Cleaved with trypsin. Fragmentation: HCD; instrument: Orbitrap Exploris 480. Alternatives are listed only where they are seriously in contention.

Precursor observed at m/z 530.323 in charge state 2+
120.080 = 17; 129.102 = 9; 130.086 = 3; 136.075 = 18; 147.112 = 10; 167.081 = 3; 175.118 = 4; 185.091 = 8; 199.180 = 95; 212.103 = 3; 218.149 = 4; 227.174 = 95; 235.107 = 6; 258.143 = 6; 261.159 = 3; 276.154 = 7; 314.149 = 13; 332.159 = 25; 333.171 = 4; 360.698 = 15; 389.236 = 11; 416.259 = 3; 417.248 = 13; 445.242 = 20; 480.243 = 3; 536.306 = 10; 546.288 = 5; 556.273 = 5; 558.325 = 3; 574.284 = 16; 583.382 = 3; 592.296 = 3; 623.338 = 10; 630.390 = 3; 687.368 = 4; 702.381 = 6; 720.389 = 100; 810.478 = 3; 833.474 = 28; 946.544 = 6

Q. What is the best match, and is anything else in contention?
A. ILIPSFLEK
Certainty: 99%

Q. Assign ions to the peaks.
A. 120.080 is immonium F, 129.102 is y_1-H2O, 130.086 is y_1-NH3, 147.112 is y_1, 167.081 is int. PS-H2O, 185.091 is int. PS, 199.180 is a_2, 227.174 is b_2, 235.107 is int. SF, 258.143 is y_2-H2O, 261.159 is int. FL, 276.154 is y_2, 314.149 is int. PSF-H2O, 332.159 is int. PSF, 360.698 is y_6++, 389.236 is y_3, 445.242 is int. IPSF, 536.306 is y_4, 574.284 is int. PSFLE, 623.338 is y_5, 702.381 is y_6-H2O, 720.389 is y_6, 833.474 is y_7

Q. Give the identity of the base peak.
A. Peak m/z 720.389 -> y_6: the last 6 residues (PSFLEK), charge 1+.

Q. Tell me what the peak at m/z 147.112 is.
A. You are looking at y_1 at m/z 147.112, which corresponds to the last residue (K), charge 1+.

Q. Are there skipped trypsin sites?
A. No missed sites.